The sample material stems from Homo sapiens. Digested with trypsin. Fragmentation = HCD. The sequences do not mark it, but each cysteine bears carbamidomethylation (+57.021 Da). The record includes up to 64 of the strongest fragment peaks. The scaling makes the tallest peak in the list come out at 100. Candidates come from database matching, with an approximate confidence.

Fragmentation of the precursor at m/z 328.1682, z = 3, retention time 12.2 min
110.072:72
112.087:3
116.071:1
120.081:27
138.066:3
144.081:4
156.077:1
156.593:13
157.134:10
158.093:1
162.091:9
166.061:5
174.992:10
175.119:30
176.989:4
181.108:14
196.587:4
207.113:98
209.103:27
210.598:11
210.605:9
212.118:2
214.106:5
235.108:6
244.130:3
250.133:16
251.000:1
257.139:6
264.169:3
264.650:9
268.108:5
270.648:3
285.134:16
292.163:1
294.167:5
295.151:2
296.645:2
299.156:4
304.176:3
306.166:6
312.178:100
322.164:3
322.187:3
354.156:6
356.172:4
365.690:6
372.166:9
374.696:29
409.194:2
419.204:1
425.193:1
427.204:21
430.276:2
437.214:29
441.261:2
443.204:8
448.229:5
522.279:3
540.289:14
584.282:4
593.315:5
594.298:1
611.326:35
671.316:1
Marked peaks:
- y1, 175.119
- y2, 312.178
- y2^2+, 156.593
- y3, 427.204
- y3^2+, 214.106
- y4, 540.289
- y4^2+, 270.648
- y5, 611.326
- y5^2+, 306.166
- y6^2+, 374.696
- y6^3+, 250.133
- y7^2+, 448.229
- y7^3+, 299.156
- b2, 235.108
- b3, 372.166
- b4, 443.204
- b6, 671.316
- y1-NH3, 158.093
- y2-H2O, 294.167
- y2-NH3, 295.151
- y3-H2O, 409.194
- y4-H2O, 522.279
- y5-H2O, 593.315
- y5-NH3, 594.298
- y6-H2O^2+, 365.690
- b3-H2O, 354.156
- b4-H2O, 425.193
- a2, 207.113
- p-H2O^3+, 322.164
- internal HA-CO, 181.108
- internal HA, 209.103
- internal FH-CO, 257.139
- internal FH, 285.134
- internal HAI, 322.187
- internal FHA, 356.172
- internal HAID, 437.214
- immonium H, 110.072
- immonium R-NH3, 112.087
- immonium F, 120.081
Proposed sequence: SFHAIDHR
Reliability: confident
Also possible: n/a
PTMs: none | Chemical formula: C43H63N15O12 | Calculated mass: 981.4781 Da | Precursor mass error: +4.8 ppm | Source protein: Zinc finger and BTB domain-containing protein 38 (ZBTB38, Q8NAP3) | Species: Homo sapiens | Observed mass: 981.483 Da